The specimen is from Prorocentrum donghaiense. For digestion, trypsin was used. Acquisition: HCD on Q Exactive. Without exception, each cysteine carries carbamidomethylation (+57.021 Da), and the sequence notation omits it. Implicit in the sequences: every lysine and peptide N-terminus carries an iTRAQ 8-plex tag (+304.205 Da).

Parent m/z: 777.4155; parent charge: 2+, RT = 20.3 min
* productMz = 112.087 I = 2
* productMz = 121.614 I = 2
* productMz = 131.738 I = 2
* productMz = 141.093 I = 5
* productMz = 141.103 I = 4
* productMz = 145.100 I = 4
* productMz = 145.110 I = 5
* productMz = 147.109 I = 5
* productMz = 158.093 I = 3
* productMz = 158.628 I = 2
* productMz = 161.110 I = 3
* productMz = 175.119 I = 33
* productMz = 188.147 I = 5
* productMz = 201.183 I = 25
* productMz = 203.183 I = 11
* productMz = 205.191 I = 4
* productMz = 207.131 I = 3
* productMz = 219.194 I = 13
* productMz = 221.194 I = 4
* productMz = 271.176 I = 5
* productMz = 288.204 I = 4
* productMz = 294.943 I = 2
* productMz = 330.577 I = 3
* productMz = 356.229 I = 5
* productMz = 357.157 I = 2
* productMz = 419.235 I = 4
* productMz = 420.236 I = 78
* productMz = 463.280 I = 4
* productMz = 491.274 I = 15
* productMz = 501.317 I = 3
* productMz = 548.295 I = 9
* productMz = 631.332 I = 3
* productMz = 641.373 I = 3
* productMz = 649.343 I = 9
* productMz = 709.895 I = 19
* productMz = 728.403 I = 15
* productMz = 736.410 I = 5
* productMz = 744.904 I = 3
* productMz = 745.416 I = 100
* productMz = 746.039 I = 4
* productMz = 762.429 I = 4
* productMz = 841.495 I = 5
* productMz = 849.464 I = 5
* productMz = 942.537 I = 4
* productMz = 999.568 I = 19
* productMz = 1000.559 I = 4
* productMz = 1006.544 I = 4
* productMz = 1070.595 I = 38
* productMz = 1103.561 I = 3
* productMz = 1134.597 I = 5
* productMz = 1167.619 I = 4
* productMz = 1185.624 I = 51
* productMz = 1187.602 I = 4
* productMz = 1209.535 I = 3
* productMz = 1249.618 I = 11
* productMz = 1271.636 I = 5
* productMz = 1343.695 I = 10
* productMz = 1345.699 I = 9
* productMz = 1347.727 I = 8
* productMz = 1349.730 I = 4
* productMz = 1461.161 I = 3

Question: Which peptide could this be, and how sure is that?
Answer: DAGTISGM[+15.9949]NVLR
Estimated confidence: 99%
Alternatives: nothing close

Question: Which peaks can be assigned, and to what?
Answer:
m/z 175.119: y1
m/z 288.204: y2
m/z 501.317: y4
m/z 1006.544: y9
m/z 1134.597: y11
m/z 420.236: b1
m/z 491.274: b2
m/z 548.295: b3
m/z 649.343: b4
m/z 762.429: b5
m/z 849.464: b6
m/z 158.093: y1-NH3
m/z 271.176: y2-NH3
m/z 641.373: y6-CH4SO
m/z 728.403: y7-CH4SO
m/z 841.495: y8-CH4SO
m/z 942.537: y9-CH4SO
m/z 1070.595: y11-CH4SO
m/z 631.332: b4-H2O
m/z 1103.561: b9-CH4SO
m/z 1249.618: b10-NH3
m/z 463.280: a2
m/z 745.416: precursor-CH4SO++
m/z 112.087: R-NH3 immonium